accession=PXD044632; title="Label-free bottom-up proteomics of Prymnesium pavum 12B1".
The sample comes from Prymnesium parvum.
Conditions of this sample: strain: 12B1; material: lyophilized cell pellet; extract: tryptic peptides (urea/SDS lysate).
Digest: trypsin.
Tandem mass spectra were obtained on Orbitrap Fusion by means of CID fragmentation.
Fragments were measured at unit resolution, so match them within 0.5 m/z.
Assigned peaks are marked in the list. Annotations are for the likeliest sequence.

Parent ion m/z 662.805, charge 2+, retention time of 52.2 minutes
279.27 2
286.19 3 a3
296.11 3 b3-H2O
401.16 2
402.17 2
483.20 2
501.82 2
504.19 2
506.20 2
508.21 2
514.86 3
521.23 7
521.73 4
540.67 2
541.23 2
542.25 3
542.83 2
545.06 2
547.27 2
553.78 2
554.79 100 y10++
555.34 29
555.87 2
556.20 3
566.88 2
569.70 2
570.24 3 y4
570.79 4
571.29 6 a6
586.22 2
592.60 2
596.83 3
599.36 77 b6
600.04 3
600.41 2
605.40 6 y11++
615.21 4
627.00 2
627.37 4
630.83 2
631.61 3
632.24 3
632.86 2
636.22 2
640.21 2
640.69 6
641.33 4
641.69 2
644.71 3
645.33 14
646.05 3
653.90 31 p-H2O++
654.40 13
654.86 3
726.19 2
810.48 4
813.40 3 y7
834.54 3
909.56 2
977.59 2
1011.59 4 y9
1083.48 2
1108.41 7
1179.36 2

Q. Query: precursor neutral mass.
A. That works out to 1323.595 Da: (m/z − 1.00728) × 2.

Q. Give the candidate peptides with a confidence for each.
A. DTPPTSGVEFM(ox)K - strong, 95%

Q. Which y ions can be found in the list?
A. y4, y7, y9, y10 and y11.